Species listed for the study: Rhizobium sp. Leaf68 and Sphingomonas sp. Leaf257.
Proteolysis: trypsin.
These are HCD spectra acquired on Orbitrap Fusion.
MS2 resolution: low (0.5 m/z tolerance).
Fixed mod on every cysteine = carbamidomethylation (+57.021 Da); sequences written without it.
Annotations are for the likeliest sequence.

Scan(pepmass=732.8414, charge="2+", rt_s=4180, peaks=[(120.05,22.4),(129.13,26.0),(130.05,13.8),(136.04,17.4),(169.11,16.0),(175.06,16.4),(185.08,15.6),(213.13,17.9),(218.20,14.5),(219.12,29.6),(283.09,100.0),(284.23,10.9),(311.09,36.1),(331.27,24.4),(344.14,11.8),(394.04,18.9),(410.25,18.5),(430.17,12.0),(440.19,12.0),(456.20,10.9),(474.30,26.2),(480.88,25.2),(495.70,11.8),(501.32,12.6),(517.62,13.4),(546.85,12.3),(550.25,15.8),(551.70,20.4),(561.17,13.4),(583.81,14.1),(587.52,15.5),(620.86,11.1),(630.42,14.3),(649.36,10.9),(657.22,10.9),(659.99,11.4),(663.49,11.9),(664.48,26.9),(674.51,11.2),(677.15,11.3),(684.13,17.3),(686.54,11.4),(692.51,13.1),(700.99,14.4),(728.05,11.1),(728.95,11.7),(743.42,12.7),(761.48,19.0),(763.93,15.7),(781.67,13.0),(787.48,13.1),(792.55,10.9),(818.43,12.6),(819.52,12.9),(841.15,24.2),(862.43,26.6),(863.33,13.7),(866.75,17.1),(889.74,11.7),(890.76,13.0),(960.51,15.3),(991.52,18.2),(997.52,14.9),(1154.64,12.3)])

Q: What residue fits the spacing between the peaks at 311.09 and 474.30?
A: Observed difference: 163.21. Matching residue: tyrosine (Y). Residue mass: 163.06.

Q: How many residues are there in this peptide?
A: The peptide is 12 residues long.

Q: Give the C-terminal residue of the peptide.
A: It is lysine (K).

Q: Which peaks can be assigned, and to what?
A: a1 120.05, y1-H2O 129.13, imm Y 136.04, y2 218.20, a2 283.09, b2 311.09, y3 331.27, b3-H2O 456.20, b3 474.30, y5 501.32, y6 630.42, y7-H2O 743.42, y7 761.48, y8 862.43, y8 13C 863.33, y9 991.52, y10 1154.64

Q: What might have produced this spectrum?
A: M[+15.9949]YYETMEAVLAK (prob. 0.99)

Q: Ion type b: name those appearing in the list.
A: b2 and b3.